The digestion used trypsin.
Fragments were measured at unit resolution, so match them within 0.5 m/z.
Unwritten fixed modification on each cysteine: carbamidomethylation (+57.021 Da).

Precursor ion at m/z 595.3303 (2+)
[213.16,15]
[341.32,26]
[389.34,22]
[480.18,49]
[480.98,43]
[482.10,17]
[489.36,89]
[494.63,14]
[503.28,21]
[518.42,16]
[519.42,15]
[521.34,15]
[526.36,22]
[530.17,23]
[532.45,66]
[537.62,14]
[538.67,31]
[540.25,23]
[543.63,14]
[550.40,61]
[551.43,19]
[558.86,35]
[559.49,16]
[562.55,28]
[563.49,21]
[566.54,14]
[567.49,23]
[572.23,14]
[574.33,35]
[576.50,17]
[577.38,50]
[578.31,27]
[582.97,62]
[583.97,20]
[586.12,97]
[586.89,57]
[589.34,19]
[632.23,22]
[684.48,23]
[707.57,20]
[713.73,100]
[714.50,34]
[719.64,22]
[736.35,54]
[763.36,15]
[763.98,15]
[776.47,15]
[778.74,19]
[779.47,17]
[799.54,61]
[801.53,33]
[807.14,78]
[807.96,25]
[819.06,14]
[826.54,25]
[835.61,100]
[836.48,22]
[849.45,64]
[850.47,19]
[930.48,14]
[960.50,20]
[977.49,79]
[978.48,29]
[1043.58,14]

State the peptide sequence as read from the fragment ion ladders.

The precursor's neutral mass is 1188.646 Da, given m/z 595.3303 and charge 2+.

y-ion series, C-terminus onward, starting at 19.018 (water plus a proton):
y? 389.34: +370.32 = an unresolved gap
y? 518.42: +129.08 = E
y? 589.34: +70.92 = A
y? 736.35: +147.01 = a mass that would fit F, or M(+15.99)
y? 849.45: +113.10 = L/I
y? 977.49: +128.04 = K/Q
Whole peptide (MH+) minus the last y ion: 212.16 = a gap that fits D + P, or L/I + V (order open)

In the b series, reading runs from the N-terminus and begins at a proton (1.007):
b2 213.16: +212.15 = a gap that fits D + P, or L/I + V (order open)
b3 341.32: +128.16 = K/Q
b? 801.53: +460.21 = an unresolved gap
b? 930.48: +128.95 = E
b? 1043.58: +113.10 = L/I
Taking water and the last b ion from MH+ leaves 128.06 = K/Q

Putting the steps together: <gap 212.15>(K/Q)L<gap 147.01>AEEL(K/Q). This is not a full sequence. Leu and Ile weigh the same, so both are written L.

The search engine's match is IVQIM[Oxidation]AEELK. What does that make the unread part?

IV weighs 212.152, for the gap of 212.15.
M[Oxidation] weighs 147.035, for the gap of 147.01.
Calculated mass 1188.642 Da; observed 1188.646 Da.

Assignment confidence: almost certain
Assigned peaks: {"b2": 213.16, "b3": 341.32, "y3": 389.34, "y8++": 489.36, "y4": 518.42, "parent-H2O++": 586.12, "y5": 589.34, "y6": 736.35, "b7": 801.53, "y7": 849.45, "y7 M+1": 850.47, "b8": 930.48, "y8-NH3": 960.50, "y8": 977.49, "y8 M+1": 978.48, "b9": 1043.58}